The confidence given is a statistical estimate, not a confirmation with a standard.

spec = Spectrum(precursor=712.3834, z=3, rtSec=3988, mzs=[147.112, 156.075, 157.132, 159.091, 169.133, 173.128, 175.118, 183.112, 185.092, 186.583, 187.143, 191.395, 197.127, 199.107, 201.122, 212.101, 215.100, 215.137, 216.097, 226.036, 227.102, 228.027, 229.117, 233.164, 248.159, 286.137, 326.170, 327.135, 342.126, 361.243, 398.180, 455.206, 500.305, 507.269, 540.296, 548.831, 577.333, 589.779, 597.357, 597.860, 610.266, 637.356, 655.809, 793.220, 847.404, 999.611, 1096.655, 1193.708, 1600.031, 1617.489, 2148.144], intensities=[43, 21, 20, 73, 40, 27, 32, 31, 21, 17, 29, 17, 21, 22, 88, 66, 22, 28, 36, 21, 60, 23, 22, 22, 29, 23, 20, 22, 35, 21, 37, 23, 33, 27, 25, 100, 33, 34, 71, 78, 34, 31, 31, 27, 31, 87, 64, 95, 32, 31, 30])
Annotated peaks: [(147.112, "y1"), (159.091, "imm. W"), (201.122, "a2"), (229.117, "b2"), (248.159, "y2"), (326.170, "int. PEV"), (361.243, "y3"), (398.180, "int. PNW"), (500.305, "y9^2"), (548.831, "y10^2"), (597.357, "y11^2"), (597.860, "y11^2 iso1"), (637.356, "int. PPEVTL"), (999.611, "y9"), (1096.655, "y10"), (1193.708, "y11")]
Best match: EVSQPNWTPPPEVTLVLTK [90%]
Modified residues: none; Theoretical neutral mass: 2134.1310 Da; Matched intensity: 47%; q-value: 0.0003; Residues the ladder does not order: E1-V2, S3-T8, P11-V16

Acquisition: Sample source (organism): Canis lupus familiaris. Sample conditions: strain: MDCK; material: cells; genotype: FLAG-tagged ASK1 stable expression with tetracycline-inducible Scrib shRNA; extract: biotin switch, anti-FLAG immunoprecipitation of ASK1, trypsin digest. Digestion was done with trypsin. These spectra were measured on Q Exactive.